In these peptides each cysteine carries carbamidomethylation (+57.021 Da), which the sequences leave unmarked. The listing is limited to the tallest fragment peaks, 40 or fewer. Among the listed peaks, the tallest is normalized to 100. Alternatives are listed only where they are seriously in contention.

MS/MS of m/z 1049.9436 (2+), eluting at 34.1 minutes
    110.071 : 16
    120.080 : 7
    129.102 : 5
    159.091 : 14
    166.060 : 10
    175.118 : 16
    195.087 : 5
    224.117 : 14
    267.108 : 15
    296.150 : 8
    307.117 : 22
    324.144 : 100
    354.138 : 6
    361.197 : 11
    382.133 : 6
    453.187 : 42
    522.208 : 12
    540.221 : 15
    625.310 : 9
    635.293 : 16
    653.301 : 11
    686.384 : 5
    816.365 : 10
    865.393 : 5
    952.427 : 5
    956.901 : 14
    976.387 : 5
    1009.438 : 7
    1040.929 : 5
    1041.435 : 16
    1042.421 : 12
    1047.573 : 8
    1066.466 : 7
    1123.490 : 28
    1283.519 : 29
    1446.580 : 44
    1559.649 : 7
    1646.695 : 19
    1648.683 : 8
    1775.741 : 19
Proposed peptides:
1. WHESIYCGGGSSSACVWR (confidence 0.99)
Modifications: only the fixed ones
Backbone bonds with an ion: 13 of 17
Protein match: Oxysterol-binding protein-related protein 3 (OSBPL3, Q9H4L5)
Position in protein: 754-771
Observed mass: 2097.873 Da
Interpreted peaks: 110.071 immonium H | 159.091 immonium W | 175.118 y1 | 267.108 HE internal | 296.150 a2 | 324.144 b2 | 354.138 HES internal | 361.197 y2 | 453.187 b3 | 522.208 b4-H2O | 540.221 b4 | 625.310 a5 | 635.293 b5-H2O | 653.301 b5 | 816.365 b6 | 865.393 y7 | 952.427 y8 | 956.901 y17++ | 976.387 b7 | 1009.438 y9 | 1040.929 parent-H2O++ | 1041.435 parent-NH3++ | 1066.466 y10 | 1123.490 y11 | 1283.519 y12 | 1446.580 y13 | 1646.695 y15 | 1775.741 y16

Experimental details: The sample under study is from Homo sapiens. Precursor fragmentation: HCD.